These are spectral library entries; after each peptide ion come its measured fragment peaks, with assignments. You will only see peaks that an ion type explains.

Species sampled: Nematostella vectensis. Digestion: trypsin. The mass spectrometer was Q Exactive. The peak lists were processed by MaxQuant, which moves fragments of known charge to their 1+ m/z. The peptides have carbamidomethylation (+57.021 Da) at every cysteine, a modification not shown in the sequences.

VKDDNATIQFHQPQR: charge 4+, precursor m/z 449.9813
175.119 268 y1
187.144 300 internal TI-CO
197.129 42 internal TI-H2O
215.139 70 internal TI
226.120 62 internal QP
242.150 171 internal IQ
266.125 72 internal HQ
285.133 134 internal FH
343.198 88 b3
400.230 999 y3
413.194 167 internal QFH
484.242 38 b9-H2O++
511.261 83 y4-NH3
527.285 871 y8++
572.270 178 b5
577.805 251 y9++
604.323 40 y10-H2O++
613.322 108 y10++
643.307 101 b6
665.347 789 y5
727.325 63 b7-NH3
744.356 70 b7
812.415 825 y6
923.450 740 y7-NH3
940.473 595 y7
1679.815 201 y14-H2O
Conf.: almost certain

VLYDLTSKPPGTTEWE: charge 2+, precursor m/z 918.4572
136.076 158 Y immonium
148.060 24 y1
159.092 303 W immonium
185.165 268 a2
213.160 273 b2
215.140 26 internal LT
279.097 57 internal YD
334.139 187 y2
392.182 226 internal LYD
491.250 129 b4
493.229 28 internal YDLT
576.340 24 a5
583.273 105 internal PPGTTE
604.334 27 b5
687.369 31 b13++
819.354 89 y7
916.403 999 y8
920.507 27 b8
1044.501 106 y9
1131.526 146 y10
1232.575 239 y11
1345.674 30 y12
1460.699 50 y13
1502.772 99 b14
Conf.: almost certain

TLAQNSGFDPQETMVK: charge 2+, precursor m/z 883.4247
129.102 90 y1-H2O
130.086 43 y1-NH3
147.113 81 y1
187.144 469 a2
197.128 22 b2-H2O
200.103 181 internal AQ
202.082 26 internal NS
215.139 460 b2
226.118 41 internal PQ
243.108 25 internal QN
246.181 79 y2
286.176 119 b3
314.148 29 internal AQN
355.163 64 internal PQE
377.221 86 y3
414.236 26 b4
478.267 174 y4
511.249 30 b5-NH3
528.277 26 b5
686.320 41 internal PQETMV
732.330 31 y13-NH3++
776.366 45 y14++
832.422 999 y7
947.453 294 y8
1094.512 68 y9
1151.538 370 y10
1238.572 291 y11
1335.591 37 y12-NH3
1352.619 283 y12
Conf.: almost certain